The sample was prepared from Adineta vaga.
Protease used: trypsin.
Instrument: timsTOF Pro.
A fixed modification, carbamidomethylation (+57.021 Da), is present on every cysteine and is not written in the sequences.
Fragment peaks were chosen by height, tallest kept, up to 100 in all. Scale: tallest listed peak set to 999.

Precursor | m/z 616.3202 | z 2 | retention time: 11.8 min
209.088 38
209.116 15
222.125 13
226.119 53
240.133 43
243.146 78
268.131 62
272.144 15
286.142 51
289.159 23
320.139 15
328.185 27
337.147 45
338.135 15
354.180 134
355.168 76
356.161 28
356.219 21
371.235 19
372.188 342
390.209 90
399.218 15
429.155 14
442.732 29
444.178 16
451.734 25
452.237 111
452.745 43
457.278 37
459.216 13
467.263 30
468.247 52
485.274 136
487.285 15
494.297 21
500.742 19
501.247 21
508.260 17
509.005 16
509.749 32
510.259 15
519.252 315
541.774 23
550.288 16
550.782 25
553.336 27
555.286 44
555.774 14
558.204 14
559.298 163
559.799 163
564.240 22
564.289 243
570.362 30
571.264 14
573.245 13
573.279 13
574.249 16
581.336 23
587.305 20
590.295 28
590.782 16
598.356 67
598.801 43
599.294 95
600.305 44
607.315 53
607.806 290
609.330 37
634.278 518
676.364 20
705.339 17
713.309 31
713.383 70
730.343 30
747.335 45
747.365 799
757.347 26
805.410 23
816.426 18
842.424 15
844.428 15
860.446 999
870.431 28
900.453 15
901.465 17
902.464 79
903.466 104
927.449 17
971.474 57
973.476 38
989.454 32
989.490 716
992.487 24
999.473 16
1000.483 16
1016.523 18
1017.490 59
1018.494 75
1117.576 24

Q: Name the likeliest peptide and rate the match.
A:
#1 NKEILDETNR [very high]

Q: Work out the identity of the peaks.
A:
226.119  b2-NH3
243.146  b2
289.159  y2
354.180  b3-H2O
356.219  internal EIL
372.188  b3
390.209  y3
457.278  a4
467.263  b4-H2O
468.247  b4-NH3
485.274  b4
501.247  y4-H2O
519.252  y4
550.288  y9-H2O^2
550.782  y9-NH3^2
559.298  y9^2
559.799  y9^2 M+1
570.362  a5
581.336  b5-NH3
598.356  b5
607.315  parent-H2O^2
607.806  parent-NH3^2
634.278  y5
713.383  b6
730.343  y6-NH3
747.365  y6
842.424  b7
860.446  y7
971.474  y8-H2O
989.490  y8
1117.576  y9